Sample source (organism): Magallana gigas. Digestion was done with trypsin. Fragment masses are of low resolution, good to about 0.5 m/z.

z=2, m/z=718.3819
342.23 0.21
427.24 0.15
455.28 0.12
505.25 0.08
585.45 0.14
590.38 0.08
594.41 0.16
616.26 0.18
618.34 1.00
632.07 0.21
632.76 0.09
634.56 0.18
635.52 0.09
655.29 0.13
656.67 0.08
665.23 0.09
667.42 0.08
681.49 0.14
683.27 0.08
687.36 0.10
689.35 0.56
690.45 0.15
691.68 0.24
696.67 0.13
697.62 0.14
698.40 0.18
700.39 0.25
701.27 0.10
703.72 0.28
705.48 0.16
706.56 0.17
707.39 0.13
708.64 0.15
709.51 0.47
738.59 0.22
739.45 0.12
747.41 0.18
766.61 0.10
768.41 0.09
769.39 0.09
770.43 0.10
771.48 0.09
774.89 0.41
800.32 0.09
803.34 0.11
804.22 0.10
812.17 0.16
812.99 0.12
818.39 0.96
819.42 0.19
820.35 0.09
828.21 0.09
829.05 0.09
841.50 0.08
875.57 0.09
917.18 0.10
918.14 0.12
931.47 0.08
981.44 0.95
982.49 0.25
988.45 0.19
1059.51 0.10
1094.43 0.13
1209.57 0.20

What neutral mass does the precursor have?
1434.749 Da, which is the difference m/z − 1.00728 multiplied by 2.

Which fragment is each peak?
689.35 is y6; 818.39 is y7 +E; 981.44 is y8 +Y; 1094.43 is y9 +I; 1209.57 is y10 +D; 342.23 is b3 +LLD; 455.28 is b4 +I; 747.41 is b6 +YE; 427.24 is a4; 590.38 is a5; 618.34 is y5 or b5; 800.32 is b7-18 or y7-18; 709.51 is precursor-18^2; 690.45 is y6 isotope; 819.42 is y7 isotope; 982.49 is y8 isotope

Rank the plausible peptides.
LLDIYEAPQFAR
Estimated probability: 99%

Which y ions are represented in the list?
y6, y7, y8, y9 and y10.

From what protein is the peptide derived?
Uncharacterized protein (A0A8W8I5J6), residues 204 to 215; it is shared, with other genes numbering 4.

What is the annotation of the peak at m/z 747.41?
At m/z 747.41: b6, corresponding to the first 6 residues (LLDIYE), charge 1+.